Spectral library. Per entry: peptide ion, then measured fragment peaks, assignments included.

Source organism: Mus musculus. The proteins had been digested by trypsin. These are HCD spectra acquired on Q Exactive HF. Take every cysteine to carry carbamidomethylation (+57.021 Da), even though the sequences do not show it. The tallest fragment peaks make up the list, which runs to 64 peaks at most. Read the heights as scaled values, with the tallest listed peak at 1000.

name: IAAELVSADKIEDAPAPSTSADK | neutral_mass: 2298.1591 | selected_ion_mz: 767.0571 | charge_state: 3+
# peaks
1318.620; 85
1301.609; 172 y(13)
1189.558; 152
1188.534; 218 y(12)
1171.559; 80
1059.494; 169 y(11)
1058.013; 71 y(21)++
962.456; 147
944.464; 312 y(10)
929.444; 90
901.437; 74 y(18)++
873.428; 818 y(9)
858.412; 77
851.906; 85 y(17)++
848.408; 65
830.382; 147
776.382; 185 y(8)
759.353; 100 y(8)-NH3
749.342; 92
743.374; 73
727.320; 66
705.339; 1000 y(7)
687.326; 83 y(7)-H2O
644.322; 77
620.301; 87
614.348; 63
608.290; 76 y(6)
559.233; 133 internal-PSTSAD
557.292; 65
521.259; 97 y(5)
515.284; 102
506.260; 186
498.293; 90 b(5)
484.278; 142
470.296; 65 a(5)
437.216; 88 y(9)++
420.206; 125 y(4)
402.196; 84 y(4)-H2O
385.207; 446 b(4)
373.168; 65 internal-VSAD
357.214; 155 a(4)
353.176; 137 y(7)++
343.161; 105
333.176; 77 y(3)
314.170; 238 internal-AEL
294.181; 109
272.123; 261 internal-AAE
256.164; 193 b(3)
244.128; 163 y(2)-H2O
243.133; 98 internal-EL
226.118; 96
214.118; 172
201.086; 274 internal-AE
186.123; 384
185.164; 70
185.128; 686 b(2)
173.091; 67 internal-AE-CO
169.097; 265 internal-AP
157.133; 414 a(2)
147.113; 145 y(1)
143.082; 107 internal-AA
141.102; 201 internal-AP-CO
130.086; 72 y(1)-NH3
129.102; 396 y(1)-H2O
//
Estimated confidence: firm

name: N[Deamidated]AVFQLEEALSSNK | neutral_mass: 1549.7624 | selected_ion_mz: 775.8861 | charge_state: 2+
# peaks
1265.632; 554 y(11)
1230.601; 67
1118.561; 424 y(10)
1102.526; 128
1101.537; 371 y(10)-NH3
1100.557; 137 y(10)-H2O
990.507; 1000 y(9)
972.496; 87 y(9)-H2O
877.424; 676 y(8)
859.412; 120 y(8)-H2O
748.380; 363 y(7)
730.366; 75 y(7)-H2O
718.332; 68
674.346; 85 b(6)
619.339; 384 y(6)
571.274; 67
561.265; 103 b(5)
554.244; 104
550.781; 82 y(10)-H2O++
548.303; 399 y(5)
483.206; 76
443.214; 133 internal-LEEA
435.218; 763 y(4)
433.207; 169 b(4)
411.185; 69
405.214; 191 a(4)
397.168; 151
389.218; 77 internal-FQL
375.201; 143 internal-VFQ
372.177; 73 internal-LEE
369.176; 158
348.187; 303 y(3)
334.140; 118
330.128; 102 internal-EEA
299.138; 107
286.139; 853 b(3)
276.133; 555 internal-FQ
261.155; 228 y(2)
260.196; 59
259.106; 83
258.144; 256 a(3)
247.144; 130 internal-VF
244.128; 88 y(2)-NH3
243.133; 98 internal-LE
242.149; 70 internal-QL
241.117; 575
240.132; 63
226.118; 83
222.031; 88
219.149; 247 internal-VF-CO
201.123; 72 internal-LS
197.128; 70
187.071; 880 b(2)
173.128; 167 internal-LS-CO
165.102; 270
159.091; 153
159.076; 503 a(2)
147.112; 178 y(1)
143.117; 59
141.065; 81
136.075; 209
130.086; 98 y(1)-NH3
129.102; 317 y(1)-H2O
120.081; 937 Imm-F
//
Estimated confidence: firm

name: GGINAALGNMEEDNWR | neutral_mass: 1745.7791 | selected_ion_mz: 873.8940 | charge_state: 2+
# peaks
1405.595; 70 y(12)
1334.576; 218 y(11)
1303.631; 29
1263.535; 276 y(10)
1187.591; 59
1150.453; 513 y(9)
1093.437; 86 y(8)
1074.516; 203
1003.480; 158
979.397; 91 y(7)
904.413; 850
848.342; 100 y(6)
725.343; 87
719.306; 95 y(5)
654.305; 69
590.265; 77 y(4)
557.254; 74
545.266; 1000
541.219; 105
484.248; 50 b(6)
475.240; 161 y(3)
467.222; 86 b(6)-NH3
458.217; 50 y(3)-NH3
439.227; 117
413.211; 73 b(5)
373.134; 141
368.193; 98
361.193; 60 y(2)
354.137; 113
341.145; 30
325.185; 31
319.170; 85
304.985; 30
302.097; 70
300.159; 40
299.170; 52 internal-INA
258.144; 69
258.107; 76
257.124; 95 internal-NAA
254.149; 29
246.155; 59
240.096; 28
229.118; 85
228.133; 106 b(3)
227.102; 55
217.135; 28
209.138; 27
201.122; 78
200.138; 28 a(3)
197.128; 27
187.107; 113
186.087; 113
175.119; 229 y(1)
171.112; 30
169.133; 54
159.112; 133
158.092; 60 y(1)-NH3
147.112; 89
143.117; 26
136.075; 92
130.086; 76
129.102; 119
129.066; 41
120.081; 87
//
Estimated confidence: firm